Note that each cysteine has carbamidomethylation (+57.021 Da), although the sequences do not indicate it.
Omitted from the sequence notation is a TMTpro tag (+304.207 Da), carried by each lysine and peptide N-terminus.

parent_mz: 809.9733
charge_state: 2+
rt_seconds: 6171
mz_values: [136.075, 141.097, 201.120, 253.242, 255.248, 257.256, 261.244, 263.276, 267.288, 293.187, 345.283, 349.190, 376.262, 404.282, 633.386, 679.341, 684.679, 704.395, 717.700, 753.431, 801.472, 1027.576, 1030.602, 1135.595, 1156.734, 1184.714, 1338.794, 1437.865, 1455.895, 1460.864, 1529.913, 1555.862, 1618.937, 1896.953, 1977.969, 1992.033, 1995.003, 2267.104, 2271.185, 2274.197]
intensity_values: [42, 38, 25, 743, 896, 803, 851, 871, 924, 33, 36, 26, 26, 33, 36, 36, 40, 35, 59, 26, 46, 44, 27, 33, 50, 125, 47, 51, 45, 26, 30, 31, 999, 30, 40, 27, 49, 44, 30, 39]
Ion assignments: 136.075 is imm. Y, 404.282 is b1, 801.472 is prec-NH3²⁺, 1156.734 is a5, 1184.714 is b5, 1338.794 is b7, 1437.865 is b8, 1618.937 is prec
Rank 1: VSNFKPGVY
Confidence: tentative
Measured neutral mass: 1617.932 Da

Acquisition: The sample originates from Cricetulus griseus. Proteolysis was carried out with trypsin. These spectra were measured on timsTOF Pro.